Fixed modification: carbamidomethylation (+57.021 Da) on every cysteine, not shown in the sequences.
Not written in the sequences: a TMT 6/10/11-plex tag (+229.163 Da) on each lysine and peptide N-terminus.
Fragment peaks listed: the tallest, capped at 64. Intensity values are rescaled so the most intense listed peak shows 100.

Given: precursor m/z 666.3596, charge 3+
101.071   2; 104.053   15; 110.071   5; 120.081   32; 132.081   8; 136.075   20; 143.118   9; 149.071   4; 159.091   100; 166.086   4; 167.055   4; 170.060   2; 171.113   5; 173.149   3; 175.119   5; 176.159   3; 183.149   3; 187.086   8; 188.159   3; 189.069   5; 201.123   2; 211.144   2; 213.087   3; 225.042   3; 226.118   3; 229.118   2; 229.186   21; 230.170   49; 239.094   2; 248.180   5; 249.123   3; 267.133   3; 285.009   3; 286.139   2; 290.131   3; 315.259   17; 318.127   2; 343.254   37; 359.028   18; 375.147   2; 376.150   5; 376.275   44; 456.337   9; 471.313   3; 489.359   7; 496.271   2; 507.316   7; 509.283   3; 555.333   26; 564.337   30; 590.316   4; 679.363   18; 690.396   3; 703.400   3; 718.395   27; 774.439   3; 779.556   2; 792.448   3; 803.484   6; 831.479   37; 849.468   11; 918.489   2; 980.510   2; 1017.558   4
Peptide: IPDYLWMGLDGMK
P(correct): 99%
Modified residues: only the fixed ones
Explained intensity: 73%
Bond coverage: 11 of 12
Neutral mass: 1996.057 Da
Labelled peaks:
101.071   2 ?; 104.053   15 imm(M); 110.071   5 ?; 120.081   32 ?; 132.081   8 ?; 136.075   20 imm(Y); 143.118   9 internal-GL-CO; 149.071   4 ?; 159.091   100 imm(W); 166.086   4 ?; 167.055   4 ?; 170.060   2 ?; 171.113   5 internal-GL; 173.149   3 ?; 175.119   5 ?; 176.159   3 ?; 183.149   3 ?; 187.086   8 ?; 188.159   3 ?; 189.069   5 internal-MG; 201.123   2 internal-LD-CO; 211.144   2 ?; 213.087   3 internal-PD; 225.042   3 ?; 226.118   3 ?; 229.118   2 internal-LD; 229.186   21 ?; 230.170   49 cleaved tag; 239.094   2 ?; 248.180   5 ?; 249.123   3 ?; 267.133   3 ?; 285.009   3 ?; 286.139   2 internal-GLD; 290.131   3 internal-WM-CO; 315.259   17 a1; 318.127   2 internal-WM; 343.254   37 b1; 359.028   18 ?; 375.147   2 internal-WMG; 376.150   5 internal-PDY; 376.275   44 y1; 456.337   9 ?; 471.313   3 ?; 489.359   7 ?; 496.271   2 ?; 507.316   7 y2; 509.283   3 ?; 555.333   26 b3; 564.337   30 y3; 590.316   4 ?; 679.363   18 y4; 690.396   3 ?; 703.400   3 ?; 718.395   27 b4; 774.439   3 y5-H2O; 779.556   2 ?; 792.448   3 y5; 803.484   6 a5; 831.479   37 b5; 849.468   11 y6; 918.489   2 ?; 980.510   2 y7; 1017.558   4 b6

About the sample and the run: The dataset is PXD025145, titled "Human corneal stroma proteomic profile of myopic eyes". The material is from Homo sapiens. Experimental condition: run type: fraction series; material: corneal stroma tissue (surgical lenticule); clinical group: myopia; tmt channels: low myopia (3 pools) and high myopia (3 pools); fraction: fraction 14. The proteins had been digested by trypsin. For these measurements the instrument was Q Exactive and fragmentation was done by HCD.